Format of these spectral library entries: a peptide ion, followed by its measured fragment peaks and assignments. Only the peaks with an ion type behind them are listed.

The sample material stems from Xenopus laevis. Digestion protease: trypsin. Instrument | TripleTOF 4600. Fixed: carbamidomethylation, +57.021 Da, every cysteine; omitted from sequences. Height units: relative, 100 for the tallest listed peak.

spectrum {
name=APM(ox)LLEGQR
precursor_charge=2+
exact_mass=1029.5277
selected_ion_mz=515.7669
# peak_mz RA ion
1 360.20 18 y3
2 489.26 35 y4
3 602.33 58 y5
4 715.42 71 y6
5 862.45 44 y7
6 959.52 32 y8
7 1030.54 100 parent
}
Reliability: high, 90%

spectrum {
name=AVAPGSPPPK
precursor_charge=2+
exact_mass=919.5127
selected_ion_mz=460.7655
# peak_mz RA ion
1 341.21 8 y3
2 438.27 32 y4
3 582.33 20 y6
4 661.37 6 y7-18
5 679.38 100 y7
6 732.40 3 y8-18
7 750.42 20 y8
}
Reliability: very high, 99%

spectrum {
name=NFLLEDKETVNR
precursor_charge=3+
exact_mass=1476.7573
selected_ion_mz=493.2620
# peak_mz RA ion
1 234.13 30 a2
2 243.13 11 internal LE
3 431.23 15 y7^2
4 471.27 8 y4-18
5 489.27 25 y4
6 618.33 23 y5
7 746.42 14 y6
8 861.45 22 y7
9 972.47 5 b8-17
10 1103.58 72 y9
11 1216.66 100 y10
12 1363.74 6 y11
}
Reliability: very high, 99%

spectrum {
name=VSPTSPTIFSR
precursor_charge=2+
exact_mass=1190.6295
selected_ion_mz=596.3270
# peak_mz RA ion
1 360.71 13 y6^2
2 409.21 11 y3
3 522.29 4 y4
4 546.78 4 y10^2
5 587.32 5 parent-18^2
6 623.35 10 y5
7 720.41 74 y6
8 789.42 7 y7-18
9 790.40 4 y7-17
10 807.44 7 y7
11 890.49 3 y8-18
12 908.50 51 y8
13 987.52 8 y9-18
14 1005.54 100 y9
}
Reliability: very high, 99%

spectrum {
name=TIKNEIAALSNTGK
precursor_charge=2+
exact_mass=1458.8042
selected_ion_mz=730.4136
# peak_mz RA ion
1 204.13 8 y2
2 244.10 12 internal NE
3 305.19 18 y3
4 419.23 7 y4
5 457.27 13 b4
6 485.27 9 internal IKNE
7 506.26 27 y5
8 690.39 33 y7
9 761.42 44 y8
10 824.46 8 b8-17
11 841.48 3 b8
12 874.50 23 y9
13 954.55 7 b9
14 1003.56 13 y10
15 1041.58 3 b10
16 1117.61 44 y11
17 1228.67 10 y12-17
18 1239.67 3 b12-17
19 1245.69 67 y12
20 1459.82 100 parent
}
Reliability: very high, 99%